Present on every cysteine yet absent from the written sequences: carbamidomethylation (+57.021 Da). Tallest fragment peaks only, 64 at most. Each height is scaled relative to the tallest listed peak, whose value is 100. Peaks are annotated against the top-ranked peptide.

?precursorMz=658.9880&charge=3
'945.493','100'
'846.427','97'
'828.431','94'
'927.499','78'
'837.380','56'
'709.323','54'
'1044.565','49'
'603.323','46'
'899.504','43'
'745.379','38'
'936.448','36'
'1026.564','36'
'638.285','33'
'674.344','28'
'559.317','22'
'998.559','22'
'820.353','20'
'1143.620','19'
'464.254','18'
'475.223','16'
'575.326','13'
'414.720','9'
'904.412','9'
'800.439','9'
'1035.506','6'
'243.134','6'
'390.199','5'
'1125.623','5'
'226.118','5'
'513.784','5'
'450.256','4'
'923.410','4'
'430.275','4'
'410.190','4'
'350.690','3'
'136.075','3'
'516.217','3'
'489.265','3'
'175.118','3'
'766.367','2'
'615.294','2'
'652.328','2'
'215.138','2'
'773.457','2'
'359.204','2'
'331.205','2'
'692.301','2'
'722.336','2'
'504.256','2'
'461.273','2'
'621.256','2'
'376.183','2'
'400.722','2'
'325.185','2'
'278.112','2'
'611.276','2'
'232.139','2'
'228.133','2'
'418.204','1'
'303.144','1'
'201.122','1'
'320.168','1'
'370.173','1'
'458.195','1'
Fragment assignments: y1 (175.118); y3 (418.204); y4 (475.223); y5 (638.285); y6 (709.323); y7 (837.380); y8 (936.448); y9 (1035.506); b2 (243.134); b3 (390.199); b4 (489.265); b5 (652.328); b6 (766.367); y4-NH3 (458.195); y5-NH3 (621.256); y6-NH3 (692.301); y7-NH3 (820.353); y7-H2O++ (410.190); b8-NH3 (923.410); a2 (215.138); a4 (461.273); int(EFV) (376.183); Y immonium (136.075)
First choice: IEFVYNSSVVQAYGNER
Probability correct: 0.99
Could also be: none
Modified residues: none
Elemental formula: C88H131N23O29
Precursor mass error: -3.1 ppm
Share of listed intensity explained: 25%
Cleavages seen: 13 of 16
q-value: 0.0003

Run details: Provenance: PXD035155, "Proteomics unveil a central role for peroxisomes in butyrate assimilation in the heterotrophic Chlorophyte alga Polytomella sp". Organism of origin: Polytomella sp. SAG 198.80. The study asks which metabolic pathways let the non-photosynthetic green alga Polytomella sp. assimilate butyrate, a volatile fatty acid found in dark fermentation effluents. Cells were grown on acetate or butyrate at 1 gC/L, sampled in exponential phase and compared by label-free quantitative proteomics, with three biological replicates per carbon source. Protease for the digest: trypsin. The instrument used was Q Exactive HF.